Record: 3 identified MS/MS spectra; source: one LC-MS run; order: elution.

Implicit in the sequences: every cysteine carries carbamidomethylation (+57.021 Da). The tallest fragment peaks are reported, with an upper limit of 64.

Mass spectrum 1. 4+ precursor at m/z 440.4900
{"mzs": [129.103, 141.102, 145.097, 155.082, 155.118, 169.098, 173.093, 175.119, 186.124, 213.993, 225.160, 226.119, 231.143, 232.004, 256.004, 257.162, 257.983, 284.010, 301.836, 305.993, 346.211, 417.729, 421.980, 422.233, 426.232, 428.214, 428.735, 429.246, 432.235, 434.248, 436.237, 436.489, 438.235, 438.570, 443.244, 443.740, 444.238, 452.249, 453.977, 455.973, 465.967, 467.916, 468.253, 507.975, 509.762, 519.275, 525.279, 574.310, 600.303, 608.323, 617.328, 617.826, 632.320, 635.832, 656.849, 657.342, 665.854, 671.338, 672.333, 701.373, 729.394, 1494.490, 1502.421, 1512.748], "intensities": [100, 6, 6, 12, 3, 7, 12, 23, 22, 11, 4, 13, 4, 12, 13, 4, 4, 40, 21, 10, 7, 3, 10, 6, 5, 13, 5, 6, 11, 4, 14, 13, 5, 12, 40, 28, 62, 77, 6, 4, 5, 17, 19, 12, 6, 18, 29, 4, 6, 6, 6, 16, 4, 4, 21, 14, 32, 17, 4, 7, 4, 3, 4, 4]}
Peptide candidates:
1. GKATAPSKDPDRGFRR | confident
Peak labels:
145.097,int(AT-CO)
155.082,int(AT-H2O)
169.098,b2-NH3
173.093,int(AT)
175.119,y1
186.124,b2
231.143,y5³⁺
257.162,b3
301.836,y7³⁺
346.211,y5²⁺
426.232,y15⁴⁺
428.214,int(PSKD)
428.735,b9²⁺
429.246,b5
436.237,p-NH3⁴⁺
436.489,p-NH3⁴⁺ 13C
443.244,y7-H2O²⁺
443.740,y7-NH3²⁺
444.238,y11³⁺
452.249,y7²⁺
467.916,y12³⁺
468.253,b10-H2O²⁺
509.762,y8²⁺
525.279,y14³⁺
608.323,y10-H2O²⁺
617.328,y10²⁺
656.849,y11-H2O²⁺
657.342,y11-NH3²⁺
665.854,y11²⁺
701.373,y12²⁺

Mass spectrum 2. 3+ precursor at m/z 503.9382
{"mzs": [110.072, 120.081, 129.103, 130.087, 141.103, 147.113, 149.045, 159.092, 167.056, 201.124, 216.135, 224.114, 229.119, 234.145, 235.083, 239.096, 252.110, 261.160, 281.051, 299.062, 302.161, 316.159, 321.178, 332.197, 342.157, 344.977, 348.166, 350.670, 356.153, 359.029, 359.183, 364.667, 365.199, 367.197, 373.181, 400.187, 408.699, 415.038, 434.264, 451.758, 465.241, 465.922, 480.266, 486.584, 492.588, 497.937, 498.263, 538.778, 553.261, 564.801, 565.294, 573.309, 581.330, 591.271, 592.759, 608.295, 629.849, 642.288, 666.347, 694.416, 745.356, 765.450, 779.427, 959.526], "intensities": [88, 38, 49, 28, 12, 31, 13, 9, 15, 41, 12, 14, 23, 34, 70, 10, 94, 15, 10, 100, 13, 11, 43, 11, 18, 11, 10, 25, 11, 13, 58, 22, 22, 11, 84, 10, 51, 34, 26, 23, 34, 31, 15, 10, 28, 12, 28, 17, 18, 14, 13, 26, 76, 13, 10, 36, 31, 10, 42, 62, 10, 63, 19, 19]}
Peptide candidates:
1. NHLWGHALFLSSK | confident
Peak labels:
110.072,H immonium
120.081,F immonium
129.103,y1-H2O
130.087,y1-NH3
147.113,y1
159.092,W immonium
201.124,int(LS)
216.135,y2-H2O
224.114,a2
234.145,y2
235.083,b2-NH3
252.110,b2
261.160,int(LF)
321.178,y3
332.197,int(ALF)
348.166,b3-NH3
364.667,b6-NH3²⁺
365.199,b3
373.181,b6²⁺
400.187,b7-NH3²⁺
408.699,b7²⁺
434.264,y4
451.758,y8²⁺
465.241,b8²⁺
465.922,y12³⁺
480.266,y9²⁺
497.937,p-H2O³⁺
498.263,p-NH3³⁺
538.778,b9²⁺
564.801,y10-NH3²⁺
573.309,y10²⁺
581.330,y5
591.271,b5-NH3
608.295,b5
629.849,y11²⁺
694.416,y6
745.356,b6
765.450,y7
959.526,y9

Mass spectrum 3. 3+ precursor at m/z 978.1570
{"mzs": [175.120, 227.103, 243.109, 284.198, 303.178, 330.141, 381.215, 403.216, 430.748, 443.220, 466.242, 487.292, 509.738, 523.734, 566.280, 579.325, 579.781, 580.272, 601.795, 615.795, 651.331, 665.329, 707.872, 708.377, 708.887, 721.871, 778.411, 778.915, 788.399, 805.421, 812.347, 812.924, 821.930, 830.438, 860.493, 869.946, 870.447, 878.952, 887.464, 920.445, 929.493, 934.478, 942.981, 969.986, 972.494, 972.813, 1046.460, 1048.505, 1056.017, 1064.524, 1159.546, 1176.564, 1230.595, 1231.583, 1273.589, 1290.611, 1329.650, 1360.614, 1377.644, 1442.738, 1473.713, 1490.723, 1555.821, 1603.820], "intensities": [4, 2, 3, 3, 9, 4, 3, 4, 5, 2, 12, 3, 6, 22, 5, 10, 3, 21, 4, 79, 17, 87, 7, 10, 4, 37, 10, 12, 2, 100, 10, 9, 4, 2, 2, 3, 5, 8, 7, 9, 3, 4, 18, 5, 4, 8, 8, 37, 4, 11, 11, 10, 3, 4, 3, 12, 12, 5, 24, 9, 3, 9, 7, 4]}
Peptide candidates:
1. [-17.0265]-QWGDWRPHLAVILSNQAGDPELYQR | confident
Peak labels:
175.120,y1
227.103,int(PE)
243.109,int(NQ)
284.198,int(LAV)
303.178,y2
330.141,int(SNQ)
403.216,y6²⁺
466.242,y3
523.734,b8²⁺
579.325,y4
579.781,y10-H2O²⁺
580.272,b9²⁺
615.795,b10²⁺
665.329,b11²⁺
721.871,b12²⁺
778.411,b13²⁺
778.915,b13²⁺ 13C
788.399,y6-NH3
805.421,y6
812.347,b6
812.924,b14-H2O²⁺
821.930,b14²⁺
869.946,b15-H2O²⁺
870.447,b15-H2O²⁺ 13C
878.952,b15²⁺
887.464,y16²⁺
920.445,y7
942.981,b16²⁺
969.986,b17-NH3²⁺
1046.460,b8
1048.505,y9
1056.017,b19-NH3²⁺
1064.524,b19²⁺
1159.546,b9
1176.564,y10
1273.589,y11-NH3
1290.611,y11
1329.650,b11
1360.614,y12-NH3
1377.644,y12
1442.738,b12
1473.713,y13-NH3
1490.723,y13
1555.821,b13
1603.820,y14

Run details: The biological source of the sample is Homo sapiens. The enzyme used for digestion was trypsin. Spectra were acquired by HCD fragmentation.